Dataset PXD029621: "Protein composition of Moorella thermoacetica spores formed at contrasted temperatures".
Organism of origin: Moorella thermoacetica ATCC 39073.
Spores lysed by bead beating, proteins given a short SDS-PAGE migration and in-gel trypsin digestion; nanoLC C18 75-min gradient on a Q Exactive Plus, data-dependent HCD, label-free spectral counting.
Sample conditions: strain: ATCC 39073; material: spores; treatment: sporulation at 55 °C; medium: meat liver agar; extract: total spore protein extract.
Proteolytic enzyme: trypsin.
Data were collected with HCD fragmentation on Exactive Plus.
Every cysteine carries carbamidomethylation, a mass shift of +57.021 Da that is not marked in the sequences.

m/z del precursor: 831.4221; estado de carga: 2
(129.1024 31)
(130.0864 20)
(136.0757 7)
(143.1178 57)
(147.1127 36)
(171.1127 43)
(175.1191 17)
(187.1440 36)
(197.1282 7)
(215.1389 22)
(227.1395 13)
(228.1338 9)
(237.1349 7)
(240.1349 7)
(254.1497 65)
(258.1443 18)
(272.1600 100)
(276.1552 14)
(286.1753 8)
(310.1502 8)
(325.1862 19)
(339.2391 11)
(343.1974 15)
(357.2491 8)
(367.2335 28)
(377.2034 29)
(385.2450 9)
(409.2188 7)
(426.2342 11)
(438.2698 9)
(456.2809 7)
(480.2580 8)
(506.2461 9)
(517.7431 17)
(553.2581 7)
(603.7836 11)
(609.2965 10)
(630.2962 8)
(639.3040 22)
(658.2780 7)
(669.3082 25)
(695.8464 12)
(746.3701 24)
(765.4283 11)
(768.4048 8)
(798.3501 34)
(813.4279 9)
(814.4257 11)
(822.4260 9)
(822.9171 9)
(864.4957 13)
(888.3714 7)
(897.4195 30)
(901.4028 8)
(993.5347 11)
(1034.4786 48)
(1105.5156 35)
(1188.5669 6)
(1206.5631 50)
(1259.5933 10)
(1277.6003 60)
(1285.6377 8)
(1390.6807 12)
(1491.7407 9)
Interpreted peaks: y1-H2O+ = 129.10, y1-NH3+ = 130.09, imm(Y) = 136.08, a2+ = 143.12, y1+ = 147.11, b2+ = 171.11, int. IT-CO = 187.14, int. IT-H2O = 197.13, int. IT = 215.14, int. HV = 237.13, b3-H2O+ = 254.15, y2-H2O+ = 258.14, b3+ = 272.16, y2+ = 276.16, int. TIA = 286.18, int. TAH = 310.15, a4+ = 357.25, b4-H2O+ = 367.23, y3+ = 377.20, b4+ = 385.25, int. TAHV = 409.22, b5-H2O+ = 438.27, b5+ = 456.28, y4+ = 506.25, y8++ = 517.74, y9++ = 553.26, y10++ = 603.78, y11-H2O++ = 630.30, y11++ = 639.30, y5+ = 669.31, y12++ = 695.85, y13++ = 746.37, b8+ = 765.43, y6+ = 798.35, precursor-NH3++ = 822.92, b9+ = 864.50, y7+ = 897.42, b10+ = 993.53, y8+ = 1034.48, y9+ = 1105.52, y10+ = 1206.56, y11-H2O+ = 1259.59, y11+ = 1277.60, b12+ = 1285.64, y12+ = 1390.68, y13+ = 1491.74
Sequence: GITIATAHVEYETEK, 0.99
PTMs: none; Chemical formula: C73H116N18O26; Theoretical neutral mass: 1660.8308 Da; Share of listed intensity explained: 85%; Backbone bonds with an ion: 13 of 14; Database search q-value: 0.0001; Measured neutral mass: 1660.830 Da; Order not fixed by the main ion series: G1-I2